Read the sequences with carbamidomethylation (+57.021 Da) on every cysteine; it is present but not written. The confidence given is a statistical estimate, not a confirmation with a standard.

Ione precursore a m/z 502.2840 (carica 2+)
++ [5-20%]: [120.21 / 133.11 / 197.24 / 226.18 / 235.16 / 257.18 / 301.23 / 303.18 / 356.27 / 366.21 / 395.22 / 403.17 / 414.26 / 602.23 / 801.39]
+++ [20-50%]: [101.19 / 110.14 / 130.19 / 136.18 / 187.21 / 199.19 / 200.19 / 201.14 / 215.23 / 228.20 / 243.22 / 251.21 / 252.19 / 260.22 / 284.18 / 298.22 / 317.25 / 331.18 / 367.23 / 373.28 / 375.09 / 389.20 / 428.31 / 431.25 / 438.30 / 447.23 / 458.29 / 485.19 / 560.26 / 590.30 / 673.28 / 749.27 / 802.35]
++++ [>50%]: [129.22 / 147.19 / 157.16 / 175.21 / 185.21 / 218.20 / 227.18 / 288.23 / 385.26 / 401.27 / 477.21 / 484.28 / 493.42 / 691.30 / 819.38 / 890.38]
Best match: LAQTICVAK - secure
Monoisotopic mass: 1002.5532 Da | Precursor mass error: +0.2 ppm | Matched intensity: 34% | Bonds covered: 8 of 8 | Precursor neutral mass: 1002.553 Da
Annotation:
157.16 → a2
691.30 → y6
493.42 → prec-H2O^2
477.21 → y4
819.38 → y7
185.21 → b2
890.38 → y8
218.20 → y2
147.19 → y1
590.30 → y5
317.25 → y3
200.19 → y2-H2O
801.39 → y7-H2O
414.26 → b4

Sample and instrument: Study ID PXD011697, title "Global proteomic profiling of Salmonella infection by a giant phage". Source organism: Salmonella phage SPN3US. Experimental condition: material: cells; medium: M9CA medium with glucose. Protease used: trypsin. The instrument was Orbitrap Fusion Lumos. MS2 resolution: low (0.5 m/z tolerance).